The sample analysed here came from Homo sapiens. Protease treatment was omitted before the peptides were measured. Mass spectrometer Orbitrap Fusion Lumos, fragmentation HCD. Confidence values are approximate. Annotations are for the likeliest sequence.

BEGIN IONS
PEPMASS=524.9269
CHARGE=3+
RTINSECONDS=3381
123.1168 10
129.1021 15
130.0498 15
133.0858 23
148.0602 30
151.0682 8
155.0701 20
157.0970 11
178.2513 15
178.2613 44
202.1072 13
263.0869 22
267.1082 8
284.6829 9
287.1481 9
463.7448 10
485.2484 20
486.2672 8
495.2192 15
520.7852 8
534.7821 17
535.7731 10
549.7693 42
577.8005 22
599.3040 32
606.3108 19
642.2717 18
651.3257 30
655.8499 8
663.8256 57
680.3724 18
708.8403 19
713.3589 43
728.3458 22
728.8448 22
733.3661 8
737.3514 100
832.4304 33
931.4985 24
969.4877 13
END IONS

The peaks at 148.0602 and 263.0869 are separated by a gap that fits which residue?
They sit 115.0267 apart, and that matches aspartate (D) (residue mass 115.0269).

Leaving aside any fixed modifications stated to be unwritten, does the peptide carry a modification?
No.

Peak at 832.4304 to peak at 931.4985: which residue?
The match is valine (V): gap 99.0681, residue mass 99.0684.

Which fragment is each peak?
| m/z | ion |
|---|---|
| 148.0602 | y1 |
| 263.0869 | y2 |
| 642.2717 | y5 |
| 651.3257 | y10(2+) |
| 708.8403 | y11(2+) |
| 737.3514 | y12(2+) |
| 157.0970 | b2 |
| 832.4304 | b7 |
| 931.4985 | b8 |
| 534.7821 | b9(2+) |
| 599.3040 | b10(2+) |
| 655.8499 | b11(2+) |
| 713.3589 | b12(2+) |
| 130.0498 | y1-H2O |
| 728.3458 | y12-H2O(2+) |
| 728.8448 | y12-NH3(2+) |
| 129.1021 | a2 |
| 267.1082 | int(HE) |
| 495.2192 | int(HELD) |

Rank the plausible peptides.
VGDYRQLVHELDE - 0.99

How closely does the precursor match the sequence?
The deviation from the calculated m/z of 524.9266 is +0.6 ppm.

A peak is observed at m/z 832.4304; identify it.
m/z 832.4304: b7, the first 7 residues (VGDYRQL), charge 1+.

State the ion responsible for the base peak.
What appears at m/z 737.3514 is y12(2+), namely the last 12 residues (GDYRQLVHELDE), charge 2+.